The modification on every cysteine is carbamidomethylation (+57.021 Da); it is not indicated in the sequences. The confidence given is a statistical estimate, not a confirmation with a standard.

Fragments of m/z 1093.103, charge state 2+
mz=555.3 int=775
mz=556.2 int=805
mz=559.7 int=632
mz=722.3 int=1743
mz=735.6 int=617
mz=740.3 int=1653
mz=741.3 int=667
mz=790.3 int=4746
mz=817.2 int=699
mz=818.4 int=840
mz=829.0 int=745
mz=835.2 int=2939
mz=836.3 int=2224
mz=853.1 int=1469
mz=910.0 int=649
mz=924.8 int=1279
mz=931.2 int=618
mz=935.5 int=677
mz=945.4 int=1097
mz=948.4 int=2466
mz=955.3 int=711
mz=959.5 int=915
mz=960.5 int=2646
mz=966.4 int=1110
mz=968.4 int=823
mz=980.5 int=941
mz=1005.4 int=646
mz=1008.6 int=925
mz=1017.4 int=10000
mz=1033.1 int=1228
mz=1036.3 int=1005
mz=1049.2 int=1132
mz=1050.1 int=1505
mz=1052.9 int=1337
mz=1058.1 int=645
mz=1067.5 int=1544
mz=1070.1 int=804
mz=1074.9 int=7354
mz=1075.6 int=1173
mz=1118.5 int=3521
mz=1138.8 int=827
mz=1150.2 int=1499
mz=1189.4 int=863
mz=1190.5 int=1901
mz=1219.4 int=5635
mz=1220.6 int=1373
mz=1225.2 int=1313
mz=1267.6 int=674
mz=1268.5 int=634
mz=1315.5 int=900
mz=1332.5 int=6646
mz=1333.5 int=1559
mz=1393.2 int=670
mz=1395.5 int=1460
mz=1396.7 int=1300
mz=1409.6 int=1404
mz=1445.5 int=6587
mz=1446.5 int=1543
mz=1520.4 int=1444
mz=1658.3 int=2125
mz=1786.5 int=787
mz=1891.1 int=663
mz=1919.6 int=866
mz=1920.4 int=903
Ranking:
1. ILATGANVILTTGGIDDMYLK(+6.02): confident, 99%
Elemental formula: C91[13C]6H163N23O31S
Matched intensity: 55%
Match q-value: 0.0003
Fragment matches:
m/z 559.7: y10++
m/z 722.3: b8-H2O
m/z 740.3: b8
m/z 741.3: b8 isotope
m/z 790.3: y6
m/z 935.5: y18-H2O++
m/z 948.4: b10-H2O
m/z 960.5: y8
m/z 966.4: b10
m/z 1017.4: y9
m/z 1036.3: y20++
m/z 1067.5: b11
m/z 1118.5: y10
m/z 1219.4: y11
m/z 1220.6: y11 isotope
m/z 1315.5: y12-NH3
m/z 1332.5: y12
m/z 1333.5: y12 isotope
m/z 1395.5: b15
m/z 1396.7: b15 isotope
m/z 1445.5: y13
m/z 1446.5: y13 isotope
m/z 1919.6: b19
m/z 1920.4: b19 isotope

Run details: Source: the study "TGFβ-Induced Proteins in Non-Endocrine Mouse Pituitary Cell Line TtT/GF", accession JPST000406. The sample originates from Mus musculus. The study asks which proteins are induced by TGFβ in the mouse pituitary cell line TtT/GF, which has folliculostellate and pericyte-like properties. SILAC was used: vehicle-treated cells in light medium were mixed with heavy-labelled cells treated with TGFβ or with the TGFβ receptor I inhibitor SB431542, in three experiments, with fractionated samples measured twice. Conditions of this sample: strain: TtT/GF; material: cultured cells; silac mix: vehicle (light) and SB431542 TGFβ receptor I inhibitor (heavy); fraction: fraction 3. Enzyme used for proteolysis: trypsin. Acquisition was done on LTQ Orbitrap. Expect fragment mass errors of up to 0.5 m/z.